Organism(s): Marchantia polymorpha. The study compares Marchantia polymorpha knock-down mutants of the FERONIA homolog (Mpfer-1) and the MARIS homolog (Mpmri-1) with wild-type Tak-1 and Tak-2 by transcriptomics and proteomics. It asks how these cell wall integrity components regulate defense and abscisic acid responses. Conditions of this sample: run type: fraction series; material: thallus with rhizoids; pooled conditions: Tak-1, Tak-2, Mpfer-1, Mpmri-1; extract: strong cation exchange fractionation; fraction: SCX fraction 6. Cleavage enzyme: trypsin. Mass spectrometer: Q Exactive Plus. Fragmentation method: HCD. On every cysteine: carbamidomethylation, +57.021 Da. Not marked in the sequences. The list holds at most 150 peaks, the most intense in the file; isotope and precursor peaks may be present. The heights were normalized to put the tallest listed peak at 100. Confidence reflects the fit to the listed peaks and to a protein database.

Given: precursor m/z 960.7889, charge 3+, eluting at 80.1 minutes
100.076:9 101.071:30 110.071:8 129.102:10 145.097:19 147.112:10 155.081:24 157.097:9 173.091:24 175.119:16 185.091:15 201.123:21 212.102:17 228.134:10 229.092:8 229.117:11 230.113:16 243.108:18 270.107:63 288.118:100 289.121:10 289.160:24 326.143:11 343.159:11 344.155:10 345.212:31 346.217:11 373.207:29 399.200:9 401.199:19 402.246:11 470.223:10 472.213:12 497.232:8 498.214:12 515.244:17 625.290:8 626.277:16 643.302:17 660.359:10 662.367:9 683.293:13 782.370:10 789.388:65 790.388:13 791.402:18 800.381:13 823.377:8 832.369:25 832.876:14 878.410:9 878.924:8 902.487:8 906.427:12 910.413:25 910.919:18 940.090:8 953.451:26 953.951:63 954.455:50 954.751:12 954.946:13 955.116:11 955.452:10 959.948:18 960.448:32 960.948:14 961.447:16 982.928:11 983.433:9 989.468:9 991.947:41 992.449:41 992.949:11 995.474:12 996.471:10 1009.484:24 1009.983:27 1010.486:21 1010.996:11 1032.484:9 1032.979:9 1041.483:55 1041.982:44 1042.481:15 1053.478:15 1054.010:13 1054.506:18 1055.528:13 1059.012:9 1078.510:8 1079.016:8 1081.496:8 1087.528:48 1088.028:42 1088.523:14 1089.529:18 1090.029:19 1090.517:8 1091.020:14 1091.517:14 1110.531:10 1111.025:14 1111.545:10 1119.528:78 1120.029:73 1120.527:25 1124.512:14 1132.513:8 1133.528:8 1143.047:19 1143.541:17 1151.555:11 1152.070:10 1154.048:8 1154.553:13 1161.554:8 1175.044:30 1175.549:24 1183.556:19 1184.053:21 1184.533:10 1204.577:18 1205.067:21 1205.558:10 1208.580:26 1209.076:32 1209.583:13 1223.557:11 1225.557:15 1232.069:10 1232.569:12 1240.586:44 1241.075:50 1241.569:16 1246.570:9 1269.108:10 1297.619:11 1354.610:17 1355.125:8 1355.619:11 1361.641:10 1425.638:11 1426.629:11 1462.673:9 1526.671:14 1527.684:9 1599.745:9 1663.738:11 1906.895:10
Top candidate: ATDLNQGVVYGVHTAETAM(ox)DEM(ox)LINR, probability 0.99
Modified residues: oxidation on M19 and oxidation on M22; Elemental formula: C120H194N34O44S2; Bonds covered: 21 of 25; Protein's organism: Marchantia polymorpha; Order not shown by the fragments: A1-T2, G7-V8, G11-V12, M22-L23
Peaks accounted for: 101.071 is Imm-Q; 110.071 is Imm-H; 129.102 is internal-GV-CO; 145.097 is a2; 155.081 is b2-H2O; 157.097 is internal-GV; 173.091 is b2; 175.119 is y1; 201.123 is internal-DL-CO; 228.134 is internal-LN; 229.117 is internal-DL; 243.108 is internal-NQ; 270.107 is b3-H2O; 288.118 is b3; 289.121 is b3 M+1; 289.160 is y2; 343.159 is internal-DLN; 373.207 is a4; 399.200 is internal-NQGV; 401.199 is b4; 402.246 is y3; 497.232 is b5-H2O; 498.214 is b5-NH3; 515.244 is b5; 625.290 is b6-H2O; 626.277 is b6-NH3; 643.302 is b6; 662.367 is y5; 683.293 is b7-NH3; 782.370 is b8-NH3; 791.402 is y6; 823.377 is y14-H2O++; 832.369 is y14++; 832.876 is y14++ M+1; 878.924 is b17++; 906.427 is y7; 910.413 is y16++; 910.919 is y16++ M+1; 955.116 is precursor-NH3+++; 955.452 is precursor-NH3+++ M+1; 959.948 is y17-CH4SO++; 960.448 is y17-CH4SO++ M+1; 960.948 is y17-CH4SO++ M+2; 961.447 is y17-CH4SO++ M+3; 982.928 is y17-H2O++; 983.433 is y17-H2O++ M+1; 989.468 is y8-CH4SO; 991.947 is y17++; 992.449 is y17++ M+1; 992.949 is y17++ M+2; 1009.484 is y18-CH4SO++; 1009.983 is y18-CH4SO++ M+1; 1010.486 is y18-CH4SO++ M+2; 1010.996 is y18-CH4SO++ M+3; 1032.484 is y18-H2O++; 1032.979 is y18-H2O++ M+1; 1041.483 is y18++; 1041.982 is y18++ M+1; 1042.481 is y18++ M+2; 1053.478 is y8; 1087.528 is y20-CH4SO++; 1088.028 is y20-CH4SO++ M+1; 1088.523 is y20-CH4SO++ M+2; 1110.531 is y20-H2O++; 1111.025 is y20-H2O++ M+1; 1119.528 is y20++; 1120.029 is y20++ M+1; 1120.527 is y20++ M+2; 1124.512 is y9; 1151.555 is y21-CH4SO++; 1161.554 is y10-CH4SO; 1175.044 is y21-NH3++; 1175.549 is y21-NH3++ M+1; 1183.556 is y21++; 1184.053 is y21++ M+1; 1208.580 is y22-CH4SO++; 1209.076 is y22-CH4SO++ M+1; 1209.583 is y22-CH4SO++ M+2; 1225.557 is y10; 1232.069 is y22-NH3++; 1232.569 is y22-NH3++ M+1; 1240.586 is y22++; 1354.610 is y11; 1355.619 is y11 M+1; 1361.641 is y12-CH4SO; 1425.638 is y12; 1462.673 is y13-CH4SO; 1526.671 is y13; 1527.684 is y13 M+1; 1599.745 is y14-CH4SO; 1663.738 is y14